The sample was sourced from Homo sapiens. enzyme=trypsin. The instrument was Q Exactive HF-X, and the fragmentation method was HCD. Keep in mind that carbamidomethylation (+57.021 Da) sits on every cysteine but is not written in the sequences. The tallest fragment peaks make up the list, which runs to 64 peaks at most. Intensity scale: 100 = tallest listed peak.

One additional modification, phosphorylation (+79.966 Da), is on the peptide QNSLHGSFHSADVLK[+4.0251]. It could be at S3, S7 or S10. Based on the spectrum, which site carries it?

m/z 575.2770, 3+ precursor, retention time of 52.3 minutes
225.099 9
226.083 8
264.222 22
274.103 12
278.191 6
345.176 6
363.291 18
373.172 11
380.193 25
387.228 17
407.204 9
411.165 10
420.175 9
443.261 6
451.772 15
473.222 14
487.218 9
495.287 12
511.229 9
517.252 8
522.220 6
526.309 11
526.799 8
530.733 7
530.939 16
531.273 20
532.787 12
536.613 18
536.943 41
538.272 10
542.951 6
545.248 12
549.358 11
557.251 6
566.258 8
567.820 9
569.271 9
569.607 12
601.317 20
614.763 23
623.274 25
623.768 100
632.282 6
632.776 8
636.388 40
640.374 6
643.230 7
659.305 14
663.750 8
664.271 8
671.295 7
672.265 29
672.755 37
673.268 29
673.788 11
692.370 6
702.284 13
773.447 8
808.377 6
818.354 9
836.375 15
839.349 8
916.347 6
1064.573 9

Ion evidence (y_10²⁺ at 532.787, y_11²⁺ at 601.317 and y_10 at 1064.573) fits S3, not S7. Agreement with y_7²⁺ at 387.228, y_11²⁺ at 601.317 and y_6 at 636.388 is found for S3 but not for S10. Result: site S3, QNS[+79.9663]LHGSFHSADVLK[+4.0251].

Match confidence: confident, 99%
Fragment assignments: b_2-H2O at 225.10 | b_2-NH3 at 226.08 | y_2 at 264.22 | internal SAD at 274.10 | y_3 at 363.29 | internal SADV at 373.17 | y_7²⁺ at 387.23 | internal HSAD at 411.17 | y_10²⁺ at 532.79 | y_5 at 549.36 | p-H2O³⁺ at 569.27 | p-NH3³⁺ at 569.61 | y_11²⁺ at 601.32 | b_12-H3PO4²⁺ at 632.28 | y_6 at 636.39 | b_5-NH3 at 643.23 | b_12-H2O²⁺ at 672.27 | b_12-NH3²⁺ at 672.76 | y_13-H3PO4²⁺ at 692.37 | y_7 at 773.45 | y_10 at 1064.57